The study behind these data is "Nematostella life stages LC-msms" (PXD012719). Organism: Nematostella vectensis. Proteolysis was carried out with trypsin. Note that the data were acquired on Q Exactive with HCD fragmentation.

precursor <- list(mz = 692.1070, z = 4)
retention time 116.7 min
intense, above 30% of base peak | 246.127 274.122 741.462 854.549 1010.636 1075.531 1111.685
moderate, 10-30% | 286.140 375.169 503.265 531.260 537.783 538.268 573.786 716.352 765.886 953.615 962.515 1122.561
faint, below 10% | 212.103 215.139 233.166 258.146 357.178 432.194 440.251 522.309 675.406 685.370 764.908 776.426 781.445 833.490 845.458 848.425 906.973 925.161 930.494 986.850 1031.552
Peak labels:
ion	m/z
y7	776.426
y10 +PSD	1075.531
y10²⁺	538.268
y11²⁺ +A	573.786
y14²⁺ +GDL	716.352
y15²⁺ +V	765.886
b8	833.490
b10 +EC(+57.02)	1122.561
y2-H2O	258.146
ID: IALVHDIAEC(+57.02)IVGDLAPSDGVSKEEK
Posterior probability: 90%
Chemical formula: C119H197N31O42S; Precursor error: +1.3 ppm; Protein match: 5'-deoxynucleotidase HDDC2 (NEMVEDRAFT_v1g160768, A7RN12); Location: 64-89